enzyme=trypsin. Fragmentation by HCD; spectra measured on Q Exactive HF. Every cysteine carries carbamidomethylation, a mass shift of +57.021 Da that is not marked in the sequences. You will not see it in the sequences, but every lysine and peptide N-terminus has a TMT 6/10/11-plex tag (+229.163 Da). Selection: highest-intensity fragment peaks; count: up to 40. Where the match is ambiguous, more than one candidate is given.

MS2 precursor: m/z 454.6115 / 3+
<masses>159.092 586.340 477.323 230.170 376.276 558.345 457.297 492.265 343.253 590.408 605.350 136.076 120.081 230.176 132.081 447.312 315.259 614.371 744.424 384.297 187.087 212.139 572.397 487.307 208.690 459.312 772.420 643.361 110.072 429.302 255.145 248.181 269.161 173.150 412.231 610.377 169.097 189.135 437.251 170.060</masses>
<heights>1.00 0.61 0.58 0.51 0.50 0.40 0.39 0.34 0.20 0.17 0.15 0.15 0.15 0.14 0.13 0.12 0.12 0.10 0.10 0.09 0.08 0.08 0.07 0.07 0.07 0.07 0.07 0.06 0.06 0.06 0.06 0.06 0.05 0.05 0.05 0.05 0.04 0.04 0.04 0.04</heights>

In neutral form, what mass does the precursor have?
Mass (neutral) 1360.813 Da, computed as (m/z − 1.00728) × 3.

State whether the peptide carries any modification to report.
Nope.

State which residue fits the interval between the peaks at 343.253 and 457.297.
Gap 114.044: asparagine (N), residue mass 114.043.

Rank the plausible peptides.
INEWLTK (confidence 0.99)

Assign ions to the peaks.
y1 +K 376.276
y2 +T 477.323
y3 +L 590.408
b1 +I 343.253
b2 +N 457.297
b3 +E 586.340
b4 +W 772.420
y2-H2O 459.312
y3-H2O 572.397
a1 315.259
a2 429.302
a3 558.345
a4 744.424
immonium W 159.092
tag ion 230.170

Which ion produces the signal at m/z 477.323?
The peak at m/z 477.323 comes from y2, that is, the last 2 residues (TK), charge 1+.

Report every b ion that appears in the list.
b1, b2, b3 and b4.

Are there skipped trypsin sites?
No missed cleavages.

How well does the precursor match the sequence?
The m/z should be 454.6113 in theory, so the error is +0.5 ppm.